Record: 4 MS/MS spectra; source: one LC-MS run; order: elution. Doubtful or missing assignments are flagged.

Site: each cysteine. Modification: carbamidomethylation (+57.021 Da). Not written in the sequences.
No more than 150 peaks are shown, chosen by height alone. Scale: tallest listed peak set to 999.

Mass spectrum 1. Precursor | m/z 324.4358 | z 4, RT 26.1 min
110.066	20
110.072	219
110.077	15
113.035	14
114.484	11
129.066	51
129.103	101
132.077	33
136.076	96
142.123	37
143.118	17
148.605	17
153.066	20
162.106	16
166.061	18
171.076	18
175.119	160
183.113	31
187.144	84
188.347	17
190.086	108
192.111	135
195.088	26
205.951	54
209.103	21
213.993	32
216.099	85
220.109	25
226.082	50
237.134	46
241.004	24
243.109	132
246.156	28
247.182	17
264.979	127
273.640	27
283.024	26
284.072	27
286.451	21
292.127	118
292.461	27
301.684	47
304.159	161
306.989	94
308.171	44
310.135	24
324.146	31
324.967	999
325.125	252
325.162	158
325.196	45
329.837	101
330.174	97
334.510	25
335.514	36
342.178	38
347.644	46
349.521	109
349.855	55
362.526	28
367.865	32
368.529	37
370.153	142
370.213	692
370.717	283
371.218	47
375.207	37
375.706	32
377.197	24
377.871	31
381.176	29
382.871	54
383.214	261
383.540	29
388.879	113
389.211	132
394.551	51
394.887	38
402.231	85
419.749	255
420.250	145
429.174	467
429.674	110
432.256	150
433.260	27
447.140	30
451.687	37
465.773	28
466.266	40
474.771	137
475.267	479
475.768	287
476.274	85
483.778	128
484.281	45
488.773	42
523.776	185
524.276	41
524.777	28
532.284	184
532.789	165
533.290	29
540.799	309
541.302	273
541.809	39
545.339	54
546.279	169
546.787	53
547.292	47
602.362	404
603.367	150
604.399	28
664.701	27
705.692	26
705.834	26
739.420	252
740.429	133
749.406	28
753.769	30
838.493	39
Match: ITNQVHGLKGLN(deam) - very likely, 90%
PTMs: deamidation on N12
Protein's organism: Homo sapiens
Precursor neutral mass: 1293.714 Da
Annotated peaks:
y3 304.159
y4 432.256
y5 545.339
y6 602.362
y6++ 301.684
y7 739.420
y7++ 370.213
y8 838.493
y8++ 419.749
y9++ 483.778
y10++ 540.799
y11+++ 394.551
y9-NH3++ 475.267
y10-NH3++ 532.284
a2 187.144
imm H 110.072
y7++ isotope 370.717
y7++ 2nd isotope 371.218
y11+++ isotope 394.887
y8++ isotope 420.250
y4 isotope 433.260
y9-NH3++ isotope 475.768
y9-NH3++ 2nd isotope 476.274
y9++ isotope 484.281
y10-NH3++ isotope 532.789
y10-NH3++ 2nd isotope 533.290
y10++ isotope 541.302
y6 isotope 603.367
y7 isotope 740.429

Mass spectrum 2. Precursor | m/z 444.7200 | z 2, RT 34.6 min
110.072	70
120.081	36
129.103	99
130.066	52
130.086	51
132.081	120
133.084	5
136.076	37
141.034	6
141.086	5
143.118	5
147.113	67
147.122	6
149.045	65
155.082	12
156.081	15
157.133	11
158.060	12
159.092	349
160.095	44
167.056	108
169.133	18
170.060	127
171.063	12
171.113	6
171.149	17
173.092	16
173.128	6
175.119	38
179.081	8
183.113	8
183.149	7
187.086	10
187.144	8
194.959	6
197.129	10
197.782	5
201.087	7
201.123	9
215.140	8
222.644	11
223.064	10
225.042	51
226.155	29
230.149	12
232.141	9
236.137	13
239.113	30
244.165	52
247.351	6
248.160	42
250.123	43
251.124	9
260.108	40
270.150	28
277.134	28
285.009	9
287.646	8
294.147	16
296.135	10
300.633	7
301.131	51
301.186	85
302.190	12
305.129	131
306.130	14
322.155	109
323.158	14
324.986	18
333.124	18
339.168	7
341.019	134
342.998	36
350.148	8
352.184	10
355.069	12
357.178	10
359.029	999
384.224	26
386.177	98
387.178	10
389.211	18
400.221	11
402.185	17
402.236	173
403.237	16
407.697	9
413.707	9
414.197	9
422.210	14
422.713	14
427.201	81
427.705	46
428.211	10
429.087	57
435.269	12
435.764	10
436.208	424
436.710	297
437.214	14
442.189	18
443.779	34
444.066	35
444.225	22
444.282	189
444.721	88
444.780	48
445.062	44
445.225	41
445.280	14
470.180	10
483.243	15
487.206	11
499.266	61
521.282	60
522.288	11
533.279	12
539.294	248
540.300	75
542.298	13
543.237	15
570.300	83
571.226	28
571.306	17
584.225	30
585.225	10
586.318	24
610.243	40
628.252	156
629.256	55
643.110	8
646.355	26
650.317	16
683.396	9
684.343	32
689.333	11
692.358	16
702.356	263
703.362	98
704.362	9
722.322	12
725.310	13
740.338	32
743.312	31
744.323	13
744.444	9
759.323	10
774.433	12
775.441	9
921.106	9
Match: WYHTGPK - near certain, 99%
PTMs: none
Protein's organism: Homo sapiens
Precursor neutral mass: 887.425 Da
Annotated peaks:
y1 147.113
y2 244.165
y3 301.186
y4 402.236
y5 539.294
y5++ 270.150
y6 702.356
b2 350.148
b3 487.206
y1-H2O 129.103
y1-NH3 130.086
y2-H2O 226.155
y4-H2O 384.224
y5-H2O 521.282
y6-H2O 684.343
a2 322.155
p-NH3++ 436.208
p++ 444.721
HTG internal 296.135
imm H 110.072
imm Y 136.076
imm W 159.092
imm W isotope 160.095
y3 isotope 302.190
a2 isotope 323.158
y4 isotope 403.237
p-NH3++ isotope 436.710
p-NH3++ 2nd isotope 437.214
p++ isotope 445.225
y5-H2O isotope 522.288
y5 isotope 540.300
y6 isotope 703.362
y6 2nd isotope 704.362

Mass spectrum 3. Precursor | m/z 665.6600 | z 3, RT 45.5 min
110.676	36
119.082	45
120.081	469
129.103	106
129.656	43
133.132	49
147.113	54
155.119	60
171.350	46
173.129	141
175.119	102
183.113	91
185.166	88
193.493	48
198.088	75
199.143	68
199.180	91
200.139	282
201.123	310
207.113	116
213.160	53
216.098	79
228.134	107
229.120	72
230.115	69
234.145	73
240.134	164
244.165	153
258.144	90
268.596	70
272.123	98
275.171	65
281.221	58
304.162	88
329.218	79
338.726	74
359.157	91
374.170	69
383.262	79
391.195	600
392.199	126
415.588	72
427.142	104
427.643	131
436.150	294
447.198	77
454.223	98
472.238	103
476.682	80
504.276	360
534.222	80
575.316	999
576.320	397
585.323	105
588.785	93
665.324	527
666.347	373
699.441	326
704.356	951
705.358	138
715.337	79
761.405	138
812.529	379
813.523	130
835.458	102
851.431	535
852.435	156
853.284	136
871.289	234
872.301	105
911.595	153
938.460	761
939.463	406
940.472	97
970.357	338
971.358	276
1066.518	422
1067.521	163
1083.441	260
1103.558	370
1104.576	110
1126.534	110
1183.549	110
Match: LSGVDIN(deam)TQQSFEALSER - likely, 70%; else LSGVDINTQ(deam)QSFEALSER - long shot, 30%
The site of the modification is ambiguous.
Protein's organism: Homo sapiens
Precursor neutral mass: 1993.958 Da
Annotated peaks (best match):
y1 175.119
y2 304.162
y3 391.195
y4 504.276
y5 575.316
y6 704.356
y7 851.431
y8 938.460
y9 1066.518
b2 201.123
b3 258.144
b5 472.238
b6 585.323
y3-NH3 374.170
y10-H2O++ 588.785
b2-H2O 183.113
b3-H2O 240.134
b11-H2O 1126.534
a2 173.129
QS-H2O internal 198.088
QS internal 216.098
DI internal 229.120
TQ internal 230.115
GVD internal 272.123
SGVD internal 359.157
imm F 120.081
y3 isotope 392.199
y5 isotope 576.320
y6 isotope 705.358
y7 isotope 852.435
y8 isotope 939.463
y8 2nd isotope 940.472
y9 isotope 1067.521

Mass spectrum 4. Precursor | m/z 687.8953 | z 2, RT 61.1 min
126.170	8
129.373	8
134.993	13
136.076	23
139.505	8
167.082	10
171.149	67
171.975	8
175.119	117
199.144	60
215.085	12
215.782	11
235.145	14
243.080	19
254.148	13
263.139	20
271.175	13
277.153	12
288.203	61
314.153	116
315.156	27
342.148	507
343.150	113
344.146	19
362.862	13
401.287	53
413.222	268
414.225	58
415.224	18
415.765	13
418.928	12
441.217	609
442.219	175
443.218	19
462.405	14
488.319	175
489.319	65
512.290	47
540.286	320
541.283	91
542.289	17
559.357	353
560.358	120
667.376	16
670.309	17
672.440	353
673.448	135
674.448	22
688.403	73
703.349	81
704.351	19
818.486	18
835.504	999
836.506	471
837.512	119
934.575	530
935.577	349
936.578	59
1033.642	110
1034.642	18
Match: (pyro)-QMVVVYLASLIR - near certain, 99%
PTMs: cyclisation to pyroglutamate on the N-terminus
Protein's organism: Homo sapiens
Precursor neutral mass: 1373.776 Da
Annotated peaks:
y1 175.119
y2 288.203
y3 401.287
y4 488.319
y5 559.357
y6 672.440
y7 835.504
y8 934.575
y9 1033.642
b2 243.080
b3 342.148
b4 441.217
b5 540.286
b6 703.349
y2-NH3 271.175
a2 215.085
a3 314.153
a4 413.222
a5 512.290
VV-CO internal 171.149
VV internal 199.144
VY-CO internal 235.145
VY internal 263.139
YL internal 277.153
imm Y 136.076
a3 isotope 315.156
b3 isotope 343.150
a4 isotope 414.225
b4 isotope 442.219
b4 2nd isotope 443.218
y4 isotope 489.319
y5 isotope 560.358
y6 isotope 673.448
y6 2nd isotope 674.448
b6 isotope 704.351
y7 isotope 836.506
y7 2nd isotope 837.512
y8 isotope 935.577
y8 2nd isotope 936.578
y9 isotope 1034.642

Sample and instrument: Sample species: Homo sapiens. Fragmented using HCD.